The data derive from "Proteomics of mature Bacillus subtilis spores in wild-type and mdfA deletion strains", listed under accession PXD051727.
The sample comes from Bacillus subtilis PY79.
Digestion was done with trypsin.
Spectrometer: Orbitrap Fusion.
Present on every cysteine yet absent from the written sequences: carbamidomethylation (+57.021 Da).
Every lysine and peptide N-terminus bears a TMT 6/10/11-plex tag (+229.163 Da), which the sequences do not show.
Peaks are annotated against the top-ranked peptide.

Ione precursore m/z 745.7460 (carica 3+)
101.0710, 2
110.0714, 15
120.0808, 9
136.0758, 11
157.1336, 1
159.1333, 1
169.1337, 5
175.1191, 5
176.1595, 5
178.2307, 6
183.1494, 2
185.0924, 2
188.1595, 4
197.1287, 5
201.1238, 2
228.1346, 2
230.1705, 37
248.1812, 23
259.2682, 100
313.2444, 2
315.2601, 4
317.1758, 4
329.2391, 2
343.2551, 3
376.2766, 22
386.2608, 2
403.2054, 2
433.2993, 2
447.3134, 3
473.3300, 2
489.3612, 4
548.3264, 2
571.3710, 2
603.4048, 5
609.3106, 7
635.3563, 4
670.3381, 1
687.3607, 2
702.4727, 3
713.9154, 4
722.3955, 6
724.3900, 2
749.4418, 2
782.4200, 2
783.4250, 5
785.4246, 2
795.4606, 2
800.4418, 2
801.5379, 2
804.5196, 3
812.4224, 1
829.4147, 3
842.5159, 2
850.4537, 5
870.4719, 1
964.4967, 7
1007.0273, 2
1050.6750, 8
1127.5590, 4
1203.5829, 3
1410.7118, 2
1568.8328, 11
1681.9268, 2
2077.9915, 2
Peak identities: 376.2766 [y1], 489.3612 [y2], 603.4048 [y3], 702.4727 [y4], 609.3106 [b3], 722.3955 [b4], 850.4537 [b5], 964.4967 [b6], 1127.5590 [b7], 101.0710 [imm Q], 120.0808 [imm F], 136.0758 [imm Y], 230.1705 [tag ion]
First choice: ESYLQNYFGTTVNIK - very likely, 90%
Modifications: only the fixed ones; Matched intensity: 30%; Bond coverage: 9 of 14; From protein: Stage 0 sporulation protein J (spo0J, P26497); Residues: 238-252